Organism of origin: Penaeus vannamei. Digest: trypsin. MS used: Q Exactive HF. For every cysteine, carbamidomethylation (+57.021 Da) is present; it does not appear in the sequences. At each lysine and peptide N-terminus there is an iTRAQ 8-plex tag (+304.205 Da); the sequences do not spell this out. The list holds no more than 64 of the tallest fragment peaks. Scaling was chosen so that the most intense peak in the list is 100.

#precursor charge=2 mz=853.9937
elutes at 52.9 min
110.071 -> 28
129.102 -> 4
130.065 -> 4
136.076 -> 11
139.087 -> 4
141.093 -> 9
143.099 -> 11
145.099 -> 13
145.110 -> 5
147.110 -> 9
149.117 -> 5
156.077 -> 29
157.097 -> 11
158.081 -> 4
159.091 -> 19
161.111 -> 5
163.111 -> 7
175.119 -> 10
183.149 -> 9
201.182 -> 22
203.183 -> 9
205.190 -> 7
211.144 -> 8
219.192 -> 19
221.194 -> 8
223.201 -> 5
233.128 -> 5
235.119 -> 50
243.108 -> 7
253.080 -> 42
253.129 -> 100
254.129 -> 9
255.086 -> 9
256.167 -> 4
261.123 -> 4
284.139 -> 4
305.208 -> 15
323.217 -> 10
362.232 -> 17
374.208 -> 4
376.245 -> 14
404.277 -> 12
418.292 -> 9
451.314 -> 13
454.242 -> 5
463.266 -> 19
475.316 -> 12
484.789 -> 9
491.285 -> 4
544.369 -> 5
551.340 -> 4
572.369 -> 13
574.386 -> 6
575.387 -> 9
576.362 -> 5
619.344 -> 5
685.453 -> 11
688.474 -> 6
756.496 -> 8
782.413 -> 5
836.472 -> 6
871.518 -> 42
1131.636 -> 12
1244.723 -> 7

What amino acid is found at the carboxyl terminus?
Histidine, symbol H.

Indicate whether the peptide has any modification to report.
None to report.

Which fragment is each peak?
* 156.077 = y1
* 253.129 = y2
* 463.266 = y4
* 836.472 = y7
* 362.232 = b1
* 572.369 = b3
* 685.453 = b4
* 756.496 = b5
* 871.518 = b6
* 1131.636 = b8
* 1244.723 = b9
* 235.119 = y2-H2O
* 544.369 = a3
* 374.208 = internal-PYI
* 110.071 = imm(H)
* 136.076 = imm(Y)

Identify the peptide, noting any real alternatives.
GPLIADPYIPLPH - near certain, 99%

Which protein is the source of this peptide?
DNA topoisomerase I (C7M84_013307, A0A3R7LZ58), residues 162 to 174.

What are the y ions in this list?
y1, y2, y4 and y7.